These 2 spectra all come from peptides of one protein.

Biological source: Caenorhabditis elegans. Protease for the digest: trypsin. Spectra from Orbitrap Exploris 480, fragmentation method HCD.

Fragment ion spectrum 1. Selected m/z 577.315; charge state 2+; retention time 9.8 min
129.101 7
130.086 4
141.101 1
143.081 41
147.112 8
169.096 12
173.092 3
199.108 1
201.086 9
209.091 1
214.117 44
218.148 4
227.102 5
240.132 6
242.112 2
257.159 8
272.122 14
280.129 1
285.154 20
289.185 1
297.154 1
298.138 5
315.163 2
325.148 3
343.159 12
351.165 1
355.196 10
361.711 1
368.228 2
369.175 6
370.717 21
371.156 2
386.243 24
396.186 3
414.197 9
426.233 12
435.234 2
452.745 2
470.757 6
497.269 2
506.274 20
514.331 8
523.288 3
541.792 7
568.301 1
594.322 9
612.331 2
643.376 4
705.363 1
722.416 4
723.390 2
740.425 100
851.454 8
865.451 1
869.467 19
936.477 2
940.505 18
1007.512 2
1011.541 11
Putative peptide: AAAAEPEKPAAK
Est. probability: 0.99
Peak labels: 129.10 is y1-18, 130.09 is y1-17, 141.10 is internal PA-28, 143.08 is b2, 147.11 is y1, 169.10 is internal PA, 173.09 is internal AE-28, 199.11 is internal EP-28, 201.09 is internal AE, 209.09 is internal EP-18, 214.12 is b3, 218.15 is y2, 227.10 is internal EP, 240.13 is internal PAA, 257.16 is a4, 272.12 is internal AAE, 280.13 is internal AEP-18, 285.15 is b4, 289.19 is y3, 298.14 is internal AEP, 343.16 is internal AAAE, 355.20 is internal PEK, 361.71 is y7-18^2, 368.23 is y4-18, 369.18 is internal AAEP, 370.72 is y7^2, 396.19 is b5-18, 414.20 is b5, 426.23 is y8-18^2, 435.23 is y8^2, 470.76 is y9^2, 497.27 is y10-18^2, 506.27 is y10^2, 514.33 is y5, 523.29 is internal PEKPA, 541.79 is y11^2, 568.30 is precursor-18^2, 594.32 is internal PEKPAA, 643.38 is y6, 722.42 is y7-18, 740.43 is y7, 851.45 is y8-18, 869.47 is y8, 936.48 is b10, 940.51 is y9, 1007.51 is b11, 1011.54 is y10

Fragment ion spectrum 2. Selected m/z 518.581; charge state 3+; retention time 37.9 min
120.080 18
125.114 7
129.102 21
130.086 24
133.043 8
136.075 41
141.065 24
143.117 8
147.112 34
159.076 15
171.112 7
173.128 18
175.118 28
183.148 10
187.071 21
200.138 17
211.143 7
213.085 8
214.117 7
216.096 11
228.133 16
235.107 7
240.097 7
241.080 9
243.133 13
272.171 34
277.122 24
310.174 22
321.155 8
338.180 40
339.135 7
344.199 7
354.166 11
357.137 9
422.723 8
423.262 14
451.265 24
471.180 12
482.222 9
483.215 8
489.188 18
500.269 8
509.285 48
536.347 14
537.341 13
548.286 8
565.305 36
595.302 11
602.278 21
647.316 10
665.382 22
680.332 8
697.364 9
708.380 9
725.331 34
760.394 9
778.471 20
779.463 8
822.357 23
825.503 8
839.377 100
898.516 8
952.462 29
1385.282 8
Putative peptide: ADSTNILNC[+57.0215]NIYR
Est. probability: 0.90
Peak labels: 133.04 is C(cam) immonium, 136.08 is Y immonium, 159.08 is a2, 175.12 is y1, 187.07 is b2, 200.14 is internal NI-28, 216.10 is internal TN, 228.13 is internal NI, 321.16 is y2-17, 338.18 is y2, 357.14 is b4-18, 451.27 is y3, 471.18 is b5-18, 489.19 is b5, 548.29 is y4-17, 565.31 is y4, 602.28 is b6, 725.33 is y5, 822.36 is y6-17, 839.38 is y6, 952.46 is y7

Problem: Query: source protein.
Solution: UNC-34 (unc-34, G5EG53).

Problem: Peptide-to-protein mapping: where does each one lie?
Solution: ADSTNILNCNIYR (55-67), AAAAEPEKPAAK (289-300).

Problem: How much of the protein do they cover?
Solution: Residue count: 25 covered of 468 total (5%).